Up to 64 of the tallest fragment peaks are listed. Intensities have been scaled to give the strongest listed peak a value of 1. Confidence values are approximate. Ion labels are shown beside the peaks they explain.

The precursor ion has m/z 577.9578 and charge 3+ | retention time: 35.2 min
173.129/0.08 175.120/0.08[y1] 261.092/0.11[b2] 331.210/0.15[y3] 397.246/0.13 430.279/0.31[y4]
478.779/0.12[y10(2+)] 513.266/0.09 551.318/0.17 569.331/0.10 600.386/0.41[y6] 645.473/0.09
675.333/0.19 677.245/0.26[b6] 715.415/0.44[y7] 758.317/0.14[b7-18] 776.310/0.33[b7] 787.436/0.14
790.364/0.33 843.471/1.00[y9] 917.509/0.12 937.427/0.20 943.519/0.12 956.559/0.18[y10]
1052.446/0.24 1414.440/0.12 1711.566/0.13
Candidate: MQ[Deamidated]SEAEVLGADGIVGVR, 95%
Modified residues: deamidation on Q2; Precursor mass error: +0.4 ppm; Matched intensity: 61%; Protein: Heavy metal-binding domain-containing protein (FEAC_28580, A0A0D8FQK1)

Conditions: Sample source (organism): Ferrimicrobium acidiphilum DSM 19497. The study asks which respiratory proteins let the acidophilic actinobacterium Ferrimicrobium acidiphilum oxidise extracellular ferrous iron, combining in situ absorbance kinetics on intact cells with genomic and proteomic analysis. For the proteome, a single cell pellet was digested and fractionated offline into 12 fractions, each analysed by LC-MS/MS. Conditions of this sample: strain: DSM 19497; material: cells. The digest was prepared with trypsin. Peptides were fragmented with HCD and the spectra were recorded on Orbitrap Fusion.